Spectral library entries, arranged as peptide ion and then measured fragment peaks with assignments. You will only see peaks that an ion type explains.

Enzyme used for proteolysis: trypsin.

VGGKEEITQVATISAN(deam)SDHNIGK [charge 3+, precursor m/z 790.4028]
171.113	4	int(VA)
173.092	7	int(AT)
186.123	14	a3
187.144	23	int(IT-CO)
204.134	24	y2
212.104	8	int(TQ-H2O)
215.139	9	int(IT)
228.134	4	int(QV)
230.113	23	int(TQ)
243.146	7	int(GGK)
254.149	15	int(VAT-H2O)
272.160	8	int(VAT)
317.219	9	y3
329.182	8	int(TQV)
342.211	4	b4
431.261	16	y4
453.248	4	b5-H2O
471.255	12	b5
568.320	31	y5
582.290	4	b6-H2O
600.296	17	b6
683.344	9	y6
713.382	35	b7
770.380	32	y7
796.418	12	b8-H2O
814.436	17	b8
867.395	5	y8-H2O
885.407	66	y8
924.479	4	b9-H2O
925.470	8	b9-NH3
942.487	57	b9
956.449	43	y9
1025.474	12	y10-H2O
1026.458	13	y10-NH3
1041.555	24	b10
1043.473	100	y10
1112.595	14	b11
1156.558	24	y11
1195.620	13	b12-H2O
1213.637	12	b12
1257.614	33	y12
1311.621	4	y13-NH3
1328.647	16	y13
Match confidence: high